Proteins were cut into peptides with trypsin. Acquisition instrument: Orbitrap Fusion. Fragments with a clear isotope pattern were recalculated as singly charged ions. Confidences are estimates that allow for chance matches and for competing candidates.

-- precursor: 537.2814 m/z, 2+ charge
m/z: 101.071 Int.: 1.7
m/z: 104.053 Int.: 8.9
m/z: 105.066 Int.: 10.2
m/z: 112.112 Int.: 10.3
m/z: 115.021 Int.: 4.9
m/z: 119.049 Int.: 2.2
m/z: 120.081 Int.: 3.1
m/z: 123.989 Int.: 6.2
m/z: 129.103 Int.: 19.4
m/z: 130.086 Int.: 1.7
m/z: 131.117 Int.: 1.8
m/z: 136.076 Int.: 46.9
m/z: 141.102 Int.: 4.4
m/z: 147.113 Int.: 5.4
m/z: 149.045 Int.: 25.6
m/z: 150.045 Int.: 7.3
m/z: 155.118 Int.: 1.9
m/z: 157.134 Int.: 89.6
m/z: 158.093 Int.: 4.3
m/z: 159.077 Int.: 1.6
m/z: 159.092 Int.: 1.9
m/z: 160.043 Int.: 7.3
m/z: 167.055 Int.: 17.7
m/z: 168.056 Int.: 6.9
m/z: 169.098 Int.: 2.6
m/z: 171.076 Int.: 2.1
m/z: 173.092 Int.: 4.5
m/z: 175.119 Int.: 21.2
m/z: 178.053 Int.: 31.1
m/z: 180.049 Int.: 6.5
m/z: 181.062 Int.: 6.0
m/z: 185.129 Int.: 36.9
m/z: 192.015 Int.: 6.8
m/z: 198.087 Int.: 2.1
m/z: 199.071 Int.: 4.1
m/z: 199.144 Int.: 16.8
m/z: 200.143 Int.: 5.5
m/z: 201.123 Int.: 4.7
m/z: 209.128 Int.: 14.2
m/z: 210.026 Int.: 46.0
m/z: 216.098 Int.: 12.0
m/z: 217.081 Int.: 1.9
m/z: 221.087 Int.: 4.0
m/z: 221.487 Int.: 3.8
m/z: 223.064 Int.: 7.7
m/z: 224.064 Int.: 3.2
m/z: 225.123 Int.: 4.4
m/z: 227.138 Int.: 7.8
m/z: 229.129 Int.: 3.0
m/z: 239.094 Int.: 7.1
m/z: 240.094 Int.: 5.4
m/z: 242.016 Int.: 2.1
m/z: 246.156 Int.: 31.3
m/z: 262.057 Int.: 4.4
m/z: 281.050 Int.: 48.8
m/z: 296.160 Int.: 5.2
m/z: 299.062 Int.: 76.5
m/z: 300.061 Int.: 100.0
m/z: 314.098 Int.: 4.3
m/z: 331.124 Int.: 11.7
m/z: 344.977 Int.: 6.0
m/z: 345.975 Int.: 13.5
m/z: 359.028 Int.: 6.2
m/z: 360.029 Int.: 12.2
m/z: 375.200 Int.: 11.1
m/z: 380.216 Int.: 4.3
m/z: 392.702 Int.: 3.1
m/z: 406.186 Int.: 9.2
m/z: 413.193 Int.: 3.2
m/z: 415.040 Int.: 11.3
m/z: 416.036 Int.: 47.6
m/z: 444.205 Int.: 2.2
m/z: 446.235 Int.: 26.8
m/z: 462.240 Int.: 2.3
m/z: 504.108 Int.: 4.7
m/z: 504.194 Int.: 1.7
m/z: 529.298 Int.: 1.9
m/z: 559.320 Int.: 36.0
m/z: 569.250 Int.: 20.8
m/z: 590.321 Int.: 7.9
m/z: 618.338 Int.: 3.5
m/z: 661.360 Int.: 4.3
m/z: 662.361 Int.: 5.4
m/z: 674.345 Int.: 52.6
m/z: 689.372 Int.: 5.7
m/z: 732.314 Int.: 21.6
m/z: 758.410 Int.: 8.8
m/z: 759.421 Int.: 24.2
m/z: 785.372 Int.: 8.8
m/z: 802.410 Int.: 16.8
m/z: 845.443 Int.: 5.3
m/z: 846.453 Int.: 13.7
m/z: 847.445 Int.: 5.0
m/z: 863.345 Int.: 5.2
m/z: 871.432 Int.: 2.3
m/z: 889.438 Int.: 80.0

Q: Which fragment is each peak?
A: 175.119 = y1 +R, 246.156 = y2 +A, 375.200 = y3 +E, 446.235 = y4 +A, 559.320 = y5 +L, 674.345 = y6 +D, 802.410 = y7 +Q, 889.438 = y8 +S, 185.129 = b2 +AL, 158.093 = y1-NH3, 229.129 = y2-NH3, 785.372 = y7-NH3, 392.702 = y7-H2O++, 871.432 = y8-H2O, 157.134 = a2, 331.124 = int(SQD), 101.071 = imm. Q

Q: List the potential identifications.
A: ALSQDLAEAR (confidence 99%)

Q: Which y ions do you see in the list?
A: y1, y2, y3, y4, y5, y6, y7 and y8.